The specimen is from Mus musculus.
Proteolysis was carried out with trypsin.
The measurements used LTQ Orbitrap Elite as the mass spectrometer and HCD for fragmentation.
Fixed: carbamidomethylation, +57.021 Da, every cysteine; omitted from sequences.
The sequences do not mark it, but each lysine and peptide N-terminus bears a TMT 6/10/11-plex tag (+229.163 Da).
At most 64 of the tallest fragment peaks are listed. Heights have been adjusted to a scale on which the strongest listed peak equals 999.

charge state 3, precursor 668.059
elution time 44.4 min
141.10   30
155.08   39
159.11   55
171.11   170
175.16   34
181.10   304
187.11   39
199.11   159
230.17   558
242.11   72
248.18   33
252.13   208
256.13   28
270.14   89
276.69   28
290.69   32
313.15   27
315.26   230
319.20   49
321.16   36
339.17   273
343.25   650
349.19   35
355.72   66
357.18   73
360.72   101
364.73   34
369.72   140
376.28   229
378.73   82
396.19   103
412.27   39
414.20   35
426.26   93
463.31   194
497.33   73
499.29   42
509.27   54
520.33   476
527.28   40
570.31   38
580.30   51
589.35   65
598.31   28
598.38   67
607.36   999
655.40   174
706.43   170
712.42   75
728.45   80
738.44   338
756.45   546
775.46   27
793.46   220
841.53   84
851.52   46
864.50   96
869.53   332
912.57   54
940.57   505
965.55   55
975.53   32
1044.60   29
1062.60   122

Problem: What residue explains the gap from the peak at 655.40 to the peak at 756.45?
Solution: Gap of 101.05 observed, consistent with residue mass 101.05 for threonine (T).

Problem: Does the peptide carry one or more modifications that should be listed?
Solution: No, none.

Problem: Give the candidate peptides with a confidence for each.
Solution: IPGTGTLAPTASVSGSK
P(correct): 99%

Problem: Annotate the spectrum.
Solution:
- 376.28: y1 +K
- 463.31: y2 +S
- 520.33: y3 +G
- 607.36: y4 +S
- 706.43: y5 +V
- 793.46: y6 +S
- 864.50: y7 +A
- 965.55: y8 +T
- 1062.60: y9 +P
- 343.25: b1 +I
- 497.33: b3 +PG
- 598.38: b4 +T
- 655.40: b5 +G
- 756.45: b6 +T
- 869.53: b7 +L
- 940.57: b8 +A
- 589.35: y4-H2O
- 1044.60: y9-H2O
- 738.44: b6-H2O
- 851.52: b7-H2O
- 315.26: a1
- 728.45: a6
- 841.53: a7
- 912.57: a8
- 155.08: internal PG
- 159.11: internal SV-CO
- 171.11: internal PT-CO
- 181.10: internal PT-H2O
- 187.11: internal SV
- 199.11: internal PT
- 252.13: internal APT-H2O
- 256.13: internal PGT
- 270.14: internal APT
- 313.15: internal PGTG
- 357.18: internal PTAS
- 414.20: internal PGTGT
- 527.28: internal PGTGTL
- 230.17: intact tag

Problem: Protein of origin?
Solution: Reticulon-2 (Rtn2, O70622), residues 451 to 467.

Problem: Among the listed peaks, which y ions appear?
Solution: y1, y2, y3, y4, y5, y6, y7, y8 and y9.

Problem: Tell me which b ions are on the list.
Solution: b1, b3, b4, b5, b6, b7 and b8.